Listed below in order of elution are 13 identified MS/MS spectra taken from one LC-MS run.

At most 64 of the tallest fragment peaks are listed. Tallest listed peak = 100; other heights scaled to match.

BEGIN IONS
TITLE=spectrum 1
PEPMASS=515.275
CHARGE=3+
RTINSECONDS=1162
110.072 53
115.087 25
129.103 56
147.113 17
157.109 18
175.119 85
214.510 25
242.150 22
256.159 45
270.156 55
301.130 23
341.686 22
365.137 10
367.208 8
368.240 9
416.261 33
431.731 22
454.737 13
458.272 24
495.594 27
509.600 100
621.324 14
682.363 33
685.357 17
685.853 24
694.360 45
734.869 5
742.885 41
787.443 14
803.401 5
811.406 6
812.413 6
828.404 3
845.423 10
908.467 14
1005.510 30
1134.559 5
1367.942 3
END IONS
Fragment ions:
  175.119 y1 +R
  416.261 y3 +LQ
  682.363 y5 +HE
  341.686 y5^2+
  811.406 y6 +E
  908.467 y7 +P
  454.737 y7^2+
  1005.510 y8 +P
  1134.559 y9 +E
  694.360 y11^2+ +PR
  270.156 b4^2+
  367.208 b6^2+ +PP
  431.731 b7^2+ +E
  621.324 b10^2+ +HEL
  685.357 b11^2+ +Q
  157.109 y1-H2O
  685.853 y11-NH3^2+
  845.423 b7-NH3
  509.600 p-NH3^3+
  242.150 internal LQ
  110.072 H immonium
  812.413 y6 13C
Candidates:
- RPREPPEHELQR: secure
Modified residues: none
Bond coverage: 9 of 11
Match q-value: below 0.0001
Species: Mus musculus

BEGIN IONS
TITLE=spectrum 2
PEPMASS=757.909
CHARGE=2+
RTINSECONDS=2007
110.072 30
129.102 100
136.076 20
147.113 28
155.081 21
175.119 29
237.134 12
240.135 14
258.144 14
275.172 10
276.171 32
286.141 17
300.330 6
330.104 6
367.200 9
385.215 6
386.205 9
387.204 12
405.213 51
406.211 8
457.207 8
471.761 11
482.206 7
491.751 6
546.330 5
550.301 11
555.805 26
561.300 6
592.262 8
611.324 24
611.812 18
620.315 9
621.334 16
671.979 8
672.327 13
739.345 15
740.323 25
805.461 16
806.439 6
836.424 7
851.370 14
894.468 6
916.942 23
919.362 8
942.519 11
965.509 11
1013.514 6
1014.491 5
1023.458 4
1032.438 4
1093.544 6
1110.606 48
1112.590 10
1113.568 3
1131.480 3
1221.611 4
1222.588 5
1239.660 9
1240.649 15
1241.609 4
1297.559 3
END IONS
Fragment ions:
  147.113 y1 +K
  275.172 y2 +Q
  550.301 y4 +FQ
  621.334 y5 +A
  805.461 y7 +AL
  942.519 y8 +H
  471.761 y8^2+
  1110.606 y10 +PA
  555.805 y10^2+
  1239.660 y11 +E
  276.171 b2 +FK
  405.213 b3 +E
  965.509 b9
  1112.590 b10 +F
  1240.649 b11 +Q
  129.102 y1-H2O
  258.144 y2-NH3
  386.205 y3-NH3
  611.324 y11-H2O^2+
  387.204 b3-H2O
  611.812 b11-H2O^2+
  110.072 H immonium
Candidates:
- FKEPAHALAFQQK: secure
Modified residues: none
Bond coverage: 9 of 12
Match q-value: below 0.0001
Species: Mus musculus

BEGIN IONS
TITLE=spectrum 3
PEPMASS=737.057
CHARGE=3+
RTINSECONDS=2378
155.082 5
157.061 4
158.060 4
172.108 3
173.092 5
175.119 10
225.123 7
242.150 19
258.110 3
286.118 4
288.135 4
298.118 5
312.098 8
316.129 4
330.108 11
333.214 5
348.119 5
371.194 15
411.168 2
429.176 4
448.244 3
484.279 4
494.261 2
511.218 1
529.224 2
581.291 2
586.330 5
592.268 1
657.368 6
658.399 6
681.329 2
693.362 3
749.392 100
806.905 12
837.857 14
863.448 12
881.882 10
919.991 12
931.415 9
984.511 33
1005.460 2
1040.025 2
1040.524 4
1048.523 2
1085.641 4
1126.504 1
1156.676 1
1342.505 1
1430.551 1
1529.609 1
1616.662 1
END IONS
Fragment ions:
  175.119 y1 +R
  749.392 y13^2+
  806.905 y14^2+ +D
  863.448 y15^2+ +L
  919.991 y16^2+ +L
  984.511 y17^2+ +E
  242.150 b2 +LQ
  371.194 b3 +E
  484.279 b4 +L
  1040.025 y18-NH3^2+
  225.123 b2-NH3
  258.110 internal QE
  681.329 internal PSPQRD
  1040.524 y18-NH3^2+ 13C
Candidates:
- LQELLDPSPQRDSQAVKER: probable
Modified residues: none
Bond coverage: 6 of 18
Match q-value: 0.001
Species: Mus musculus

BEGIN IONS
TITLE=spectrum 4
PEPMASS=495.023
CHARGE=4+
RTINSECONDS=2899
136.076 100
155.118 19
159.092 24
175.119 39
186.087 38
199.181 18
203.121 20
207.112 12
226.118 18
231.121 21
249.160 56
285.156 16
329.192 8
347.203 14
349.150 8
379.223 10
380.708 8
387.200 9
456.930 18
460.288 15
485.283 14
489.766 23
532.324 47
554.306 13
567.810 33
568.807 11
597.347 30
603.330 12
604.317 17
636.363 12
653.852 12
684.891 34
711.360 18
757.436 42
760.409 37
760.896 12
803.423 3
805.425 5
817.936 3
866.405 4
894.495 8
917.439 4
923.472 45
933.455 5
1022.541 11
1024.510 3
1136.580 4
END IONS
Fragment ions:
  175.119 y1 +R
  489.766 y9^2+
  567.810 y11^2+ +GV
  603.330 y12^2+ +A
  653.852 y13^2+ +T
  711.360 y14^2+ +D
  760.896 y15^2+ +V
  803.423 y7-NH3
  203.121 a2
Candidates:
- VMLLVDTAGVSAPHSPARR: probable
Modified residues: none
Bond coverage: 7 of 18
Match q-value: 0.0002
Species: Mus musculus
Probably mixed in: LYANVYYHITAR/3 at m/z 495.26, with y3 347.203, y4 460.288, y5 597.347, y6 760.409, y7 923.472, y8 1022.541, y9 1136.580

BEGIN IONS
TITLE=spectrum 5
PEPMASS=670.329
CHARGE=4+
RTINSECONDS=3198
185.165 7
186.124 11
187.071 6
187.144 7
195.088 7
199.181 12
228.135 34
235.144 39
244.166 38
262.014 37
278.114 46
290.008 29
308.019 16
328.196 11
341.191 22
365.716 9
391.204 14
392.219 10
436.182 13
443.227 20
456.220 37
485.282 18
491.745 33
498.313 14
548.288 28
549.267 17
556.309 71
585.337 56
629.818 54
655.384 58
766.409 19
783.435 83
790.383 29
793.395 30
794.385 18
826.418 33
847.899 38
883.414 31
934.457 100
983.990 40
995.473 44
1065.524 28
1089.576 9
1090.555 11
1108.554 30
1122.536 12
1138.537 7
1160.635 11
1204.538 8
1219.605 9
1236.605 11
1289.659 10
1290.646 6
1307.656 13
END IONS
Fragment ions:
  1089.576 y10
  1160.635 y11 +A
  1289.659 y12 +E
  826.418 y15^2+ +SFQ
  934.457 y17^2+ +SE
  983.990 y18^2+ +V
  1065.524 y19^2+ +Y
  436.182 b4
  549.267 b5 +I
  793.395 b7-H2O
Candidates:
- SAYNIYVSESFQEAKDDSAQGKLK: probable
Modified residues: none
Bond coverage: 8 of 23
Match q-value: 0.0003
Species: Mus musculus

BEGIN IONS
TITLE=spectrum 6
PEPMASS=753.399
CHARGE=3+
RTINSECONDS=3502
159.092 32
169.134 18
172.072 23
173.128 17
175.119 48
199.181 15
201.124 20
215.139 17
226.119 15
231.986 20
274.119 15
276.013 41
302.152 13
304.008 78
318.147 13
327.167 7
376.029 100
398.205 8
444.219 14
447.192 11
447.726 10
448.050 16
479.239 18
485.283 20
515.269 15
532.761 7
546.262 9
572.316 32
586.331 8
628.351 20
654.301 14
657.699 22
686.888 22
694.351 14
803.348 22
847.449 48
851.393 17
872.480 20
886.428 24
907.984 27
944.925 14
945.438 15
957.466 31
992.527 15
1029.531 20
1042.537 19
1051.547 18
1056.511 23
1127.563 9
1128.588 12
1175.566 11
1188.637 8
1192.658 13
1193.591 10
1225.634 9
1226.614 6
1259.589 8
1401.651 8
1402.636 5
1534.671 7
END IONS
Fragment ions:
  175.119 y1 +R
  686.888 y13^2+
  872.480 y16^2+ +LEE
  907.984 y17^2+ +A
  657.699 y18^3+ +R
  444.219 b4
  628.351 b6 +AL
  886.428 b8 +EE
  957.466 b9 +A
  479.239 b9^2+
  1056.511 b10 +V
  1127.563 b11 +A
  1042.537 b20^2+
  515.269 y4-NH3
Candidates:
- SAERALEEAVATGTLNLSNRR: probable
Modified residues: none
Bond coverage: 9 of 20
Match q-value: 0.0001

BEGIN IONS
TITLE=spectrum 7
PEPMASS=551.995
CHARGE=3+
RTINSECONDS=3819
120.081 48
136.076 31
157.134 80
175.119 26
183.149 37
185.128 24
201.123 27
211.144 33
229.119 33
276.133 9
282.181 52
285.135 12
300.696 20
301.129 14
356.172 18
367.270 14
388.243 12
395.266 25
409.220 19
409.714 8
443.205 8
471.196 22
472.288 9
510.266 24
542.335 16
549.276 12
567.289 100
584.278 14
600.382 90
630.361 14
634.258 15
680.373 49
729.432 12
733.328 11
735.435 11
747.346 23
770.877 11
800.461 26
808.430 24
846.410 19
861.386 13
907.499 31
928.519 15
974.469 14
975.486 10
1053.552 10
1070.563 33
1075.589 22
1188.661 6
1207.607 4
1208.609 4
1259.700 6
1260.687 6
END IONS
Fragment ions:
  600.382 y5
  300.696 y5^2+
  729.432 y6 +E
  800.461 y7 +A
  928.519 y8 +Q
  1075.589 y9 +F
  1188.661 y10 +I
  1259.700 y11 +A
  630.361 y11^2+
  735.435 y13^2+ +PL
  185.128 b2 +AI
  282.181 b3 +P
  395.266 b4 +L
  157.134 a2
  367.270 a4
  542.335 internal PLAIF
  120.081 F immonium
Candidates:
- AIPLAIFQAEPTVRK: secure
Modified residues: none
Bond coverage: 9 of 14
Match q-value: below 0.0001
Species: Mus musculus
Probably mixed in: IDAFHYVQLGTAYR/3 at m/z 551.95, with y1 175.119, b2 229.119, y3 409.220, y4 510.266, y5 567.289, y6 680.373, b6 747.346, y7 808.430, b7 846.410, y8 907.499, b8 974.469, y9 1070.563

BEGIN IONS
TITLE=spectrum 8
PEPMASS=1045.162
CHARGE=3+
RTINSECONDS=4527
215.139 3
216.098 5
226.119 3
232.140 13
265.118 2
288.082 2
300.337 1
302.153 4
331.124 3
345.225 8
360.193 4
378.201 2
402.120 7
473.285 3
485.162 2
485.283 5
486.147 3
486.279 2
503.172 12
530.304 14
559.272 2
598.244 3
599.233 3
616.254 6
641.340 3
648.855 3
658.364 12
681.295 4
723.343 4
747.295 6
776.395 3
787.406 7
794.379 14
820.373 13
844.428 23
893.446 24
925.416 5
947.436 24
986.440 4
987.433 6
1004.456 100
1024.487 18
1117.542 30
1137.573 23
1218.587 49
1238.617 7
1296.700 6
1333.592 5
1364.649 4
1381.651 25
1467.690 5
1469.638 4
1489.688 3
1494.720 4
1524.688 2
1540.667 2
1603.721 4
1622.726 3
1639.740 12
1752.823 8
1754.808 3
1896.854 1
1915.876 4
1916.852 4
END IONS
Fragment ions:
  232.140 y2 +GR
  345.225 y3 +L
  473.285 y4 +Q
  530.304 y5 +G
  658.364 y6 +Q
  787.406 y7 +E
  844.428 y8 +G
  947.436 y9 +C
  1004.456 y10 +G
  1117.542 y11 +L
  559.272 y11^2+
  1218.587 y12 +T
  1381.651 y13 +Y
  681.295 b7
  794.379 b8 +L
  893.446 b9 +V
  1024.487 b10 +M
  1137.573 b11 +L
  1238.617 b12 +T
  1467.690 b14 +ND
  1639.740 b16 +GD
  820.373 b16^2+
  1752.823 b17 +L
  1915.876 b18 +Y
  641.340 y6-NH3
  986.440 y10-H2O
  987.433 y10-NH3
  215.139 internal LT
  216.098 internal TN
  265.118 internal YT
  288.082 internal DGD
  331.124 internal TND
  360.193 internal LYT-H2O
  378.201 internal LYT
Candidates:
- VASGNDHLVMLTNDGDLYTLGCGEQGQLGR: secure
Modified residues: none
Bond coverage: 20 of 29
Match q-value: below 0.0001
Species: Mus musculus

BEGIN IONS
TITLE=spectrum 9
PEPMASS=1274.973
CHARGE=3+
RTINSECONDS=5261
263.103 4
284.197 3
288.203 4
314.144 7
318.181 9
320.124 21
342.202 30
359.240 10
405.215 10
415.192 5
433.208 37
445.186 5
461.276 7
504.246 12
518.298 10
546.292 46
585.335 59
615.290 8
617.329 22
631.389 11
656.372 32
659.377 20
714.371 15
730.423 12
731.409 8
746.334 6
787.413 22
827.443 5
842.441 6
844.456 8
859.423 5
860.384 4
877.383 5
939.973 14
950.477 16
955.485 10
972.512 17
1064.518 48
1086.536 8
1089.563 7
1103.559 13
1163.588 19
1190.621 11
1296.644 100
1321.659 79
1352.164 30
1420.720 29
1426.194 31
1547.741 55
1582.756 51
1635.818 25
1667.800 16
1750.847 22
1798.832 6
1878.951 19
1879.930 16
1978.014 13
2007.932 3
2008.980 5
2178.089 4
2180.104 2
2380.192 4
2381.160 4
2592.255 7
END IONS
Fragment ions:
  288.203 y2 +IR
  359.240 y3 +A
  585.335 y5 +PE
  656.372 y6 +A
  787.413 y7 +M
  950.477 y8 +Y
  1064.518 y9 +N
  1163.588 y10 +V
  1321.659 y12 +GT
  1420.720 y13 +V
  1635.818 y15 +SQ
  1750.847 y16 +D
  1878.951 y17 +K
  939.973 y17^2+
  1978.014 y18 +V
  1089.563 y20^2+ +SI
  2380.192 y22 +TT
  1190.621 y22^2+
  1296.644 y24^2+ +PD
  1426.194 y26^2+ +MQ
  1582.756 y29^2+ +ANQ
  342.202 b3 +LID
  546.292 b5 +FG
  659.377 b6 +I
  844.456 b8 +AN
  972.512 b9 +Q
  1103.559 b10 +M
  1352.164 y25-NH3^2+
  955.485 b9-NH3
  1086.536 b10-NH3
  518.298 a5
  263.103 internal DF
  314.144 internal ANQ
  318.181 internal FGI
  320.124 internal DFG
  433.208 internal IDFG
  445.186 internal ANQM
Candidates:
- LIDFGIANQMQPDTTSIVKDSQVGTVNYMAPEAIR: secure
Modified residues: none
Bond coverage: 23 of 34
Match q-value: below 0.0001
Species: Mus musculus

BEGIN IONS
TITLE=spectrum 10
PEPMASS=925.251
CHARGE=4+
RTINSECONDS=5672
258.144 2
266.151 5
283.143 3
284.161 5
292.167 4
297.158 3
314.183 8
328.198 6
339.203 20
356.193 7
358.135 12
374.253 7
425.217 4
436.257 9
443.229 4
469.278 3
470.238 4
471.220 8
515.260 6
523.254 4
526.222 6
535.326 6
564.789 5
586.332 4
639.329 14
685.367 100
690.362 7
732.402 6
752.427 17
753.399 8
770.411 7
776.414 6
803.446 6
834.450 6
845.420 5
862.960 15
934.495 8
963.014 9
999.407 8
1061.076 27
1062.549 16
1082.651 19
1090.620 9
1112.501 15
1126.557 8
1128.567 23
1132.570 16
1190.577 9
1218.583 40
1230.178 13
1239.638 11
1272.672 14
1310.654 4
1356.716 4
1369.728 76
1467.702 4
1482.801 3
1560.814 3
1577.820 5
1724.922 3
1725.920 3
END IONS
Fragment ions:
  374.253 y3 +KAR
  732.402 y7
  803.446 y8 +A
  934.495 y9 +M
  1062.549 y11 +GA
  1272.672 y13 +PL
  1369.728 y14 +P
  685.367 y14^2+
  1482.801 y15 +I
  834.450 y18^2+ +GGA
  1724.922 y19 +G
  862.960 y19^2+
  963.014 y21^2+ +SL
  1061.076 y23^2+ +PV
  1230.178 y26^2+ +PQL
  358.135 b3 +NNE
  471.220 b4 +I
  770.411 b7 +SVI
  1126.557 b11
  1239.638 b12 +I
  1577.820 b15 +PQL
  314.183 y6-H2O^2+
  523.254 y11-NH3^2+
  1560.814 b15-NH3
  443.229 a4
  258.144 internal SLG
  266.151 internal PVS-H2O
  284.161 internal PVS
  339.203 internal IPQ
  356.193 internal IQN
  436.257 internal PQLP
  535.326 internal PQLPV
  1725.920 y19 13C
Candidates:
- NNEISVIQNGGIPQLPVSLGGGAIPPLGAMASGVDKAR: probable
Modified residues: none
Bond coverage: 17 of 37
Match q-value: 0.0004
Species: Mus musculus

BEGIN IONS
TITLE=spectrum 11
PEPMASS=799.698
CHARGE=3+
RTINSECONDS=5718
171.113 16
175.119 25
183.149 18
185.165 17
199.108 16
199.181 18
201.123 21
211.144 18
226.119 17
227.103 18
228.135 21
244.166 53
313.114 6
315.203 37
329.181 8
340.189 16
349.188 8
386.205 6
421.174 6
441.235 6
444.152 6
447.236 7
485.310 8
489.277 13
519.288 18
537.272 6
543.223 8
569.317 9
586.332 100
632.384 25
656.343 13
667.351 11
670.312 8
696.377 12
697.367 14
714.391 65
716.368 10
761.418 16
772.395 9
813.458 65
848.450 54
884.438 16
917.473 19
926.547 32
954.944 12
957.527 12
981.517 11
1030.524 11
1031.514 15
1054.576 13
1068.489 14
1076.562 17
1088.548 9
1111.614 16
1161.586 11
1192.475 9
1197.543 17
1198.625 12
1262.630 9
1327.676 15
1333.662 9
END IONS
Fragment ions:
  244.166 y2 +PK
  315.203 y3 +A
  485.310 y5 +GI
  632.384 y6 +F
  761.418 y7 +E
  848.450 y8 +S
  1076.562 y10 +DL
  329.181 b4
  670.312 b7 +PED
  1192.475 b11
  537.272 b6-H2O
  421.174 internal SEFG
Candidates:
- SALGPEDFMDEEDLSEFGIAPK: probable
Modified residues: none
Bond coverage: 10 of 21
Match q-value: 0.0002
Species: Mus musculus
Probably mixed in: KDWGWKHDFDLPELVATMLNFHGVSTR/4 at m/z 800.65, with y1 175.119, y5 519.288, y6 656.343, y10 1161.586, y11 1262.630, y12 1333.662

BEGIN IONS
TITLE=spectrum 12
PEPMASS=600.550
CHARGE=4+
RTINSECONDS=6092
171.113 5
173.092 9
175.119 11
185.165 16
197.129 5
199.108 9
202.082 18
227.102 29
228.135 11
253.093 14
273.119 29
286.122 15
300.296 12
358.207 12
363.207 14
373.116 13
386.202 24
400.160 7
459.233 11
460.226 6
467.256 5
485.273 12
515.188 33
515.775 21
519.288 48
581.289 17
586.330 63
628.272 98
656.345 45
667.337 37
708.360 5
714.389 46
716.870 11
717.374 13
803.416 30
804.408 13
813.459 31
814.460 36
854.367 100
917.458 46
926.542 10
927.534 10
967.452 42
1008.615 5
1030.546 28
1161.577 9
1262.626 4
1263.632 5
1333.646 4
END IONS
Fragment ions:
  175.119 y1 +R
  519.288 y5
  656.345 y6 +H
  803.416 y7 +F
  917.458 y8 +N
  459.233 y8^2+
  1030.546 y9 +L
  515.775 y9^2+
  1161.577 y10 +M
  581.289 y10^2+
  1262.626 y11 +T
  667.337 y12^2+ +A
  716.870 y13^2+ +V
  253.093 b2 +HD
  400.160 b3 +F
  515.188 b4 +D
  628.272 b5 +L
  854.367 b7 +PE
  967.452 b8 +L
  708.360 y13-NH3^2+
  171.113 internal VA
  173.092 internal AT
  199.108 internal PE-CO
  227.102 internal PE
  228.135 internal LN
  717.374 y13^2+ 13C
  1263.632 y11 13C
Candidates:
- HDFDLPELVATMLNFHGVSTR: secure
Modified residues: none
Bond coverage: 15 of 20
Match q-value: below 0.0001
Species: Mus musculus

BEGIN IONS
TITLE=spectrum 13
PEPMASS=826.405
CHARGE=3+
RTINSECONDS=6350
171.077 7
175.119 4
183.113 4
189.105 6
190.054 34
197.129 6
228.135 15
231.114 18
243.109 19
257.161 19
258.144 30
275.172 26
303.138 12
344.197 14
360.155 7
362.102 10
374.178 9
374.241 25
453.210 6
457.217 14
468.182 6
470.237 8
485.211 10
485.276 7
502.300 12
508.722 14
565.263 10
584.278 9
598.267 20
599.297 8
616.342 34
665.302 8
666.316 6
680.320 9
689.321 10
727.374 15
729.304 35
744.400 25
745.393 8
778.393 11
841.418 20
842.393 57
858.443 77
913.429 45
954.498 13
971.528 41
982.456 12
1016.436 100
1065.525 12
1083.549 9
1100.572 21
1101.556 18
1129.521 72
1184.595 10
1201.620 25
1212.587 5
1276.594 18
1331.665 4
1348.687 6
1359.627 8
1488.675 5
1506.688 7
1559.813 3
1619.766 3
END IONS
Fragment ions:
  275.172 y2 +QK
  374.241 y3 +V
  502.300 y4 +Q
  616.342 y5 +N
  744.400 y6 +Q
  858.443 y7 +N
  971.528 y8 +L
  1100.572 y9 +E
  1201.620 y10 +T
  1348.687 y11 +F
  190.054 b1 +[Acetyl]-M[Oxidation]
  303.138 b2 +I
  374.178 b3 +A
  598.267 b5 +SH
  729.304 b6 +M
  842.393 b7 +I
  913.429 b8 +A
  457.217 b8^2+
  1016.436 b9 +C
  508.722 b9^2+
  1129.521 b10 +L
  565.263 b10^2+
  1276.594 b11 +F
  689.321 b12^2+ +T
  1506.688 b13 +E
  1619.766 b14 +L
  257.161 y2-H2O
  258.144 y2-NH3
  485.276 y4-NH3
  727.374 y6-NH3
  841.418 y7-NH3
  954.498 y8-NH3
  1083.549 y9-NH3
  1184.595 y10-NH3
  1331.665 y11-NH3
  778.393 b7-CH4SO
  1065.525 b10-CH4SO
  1212.587 b11-CH4SO
  1359.627 b12-H2O
  680.320 b12-H2O^2+
  1488.675 b13-H2O
  228.135 internal LN
  243.109 internal NQ
  470.237 internal LNQN
  485.211 internal NQNQ
Candidates:
- [Acetyl]-M[Oxidation]IASHMIACLFTELNQNQVQK: secure
Modified residues: acetylation on the N-terminus and oxidation on M1
Bond coverage: 18 of 20
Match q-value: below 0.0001
Species: Mus musculus

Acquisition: Organism of origin: Mus musculus. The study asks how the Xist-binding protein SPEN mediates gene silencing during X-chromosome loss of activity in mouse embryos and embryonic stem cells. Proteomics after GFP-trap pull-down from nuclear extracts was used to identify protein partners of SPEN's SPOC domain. Experimental condition: material: nuclear extract; extract: GFP-trap immunoprecipitate. Digestion was done with trypsin. Instrument and fragmentation method: Q Exactive HF-X, HCD.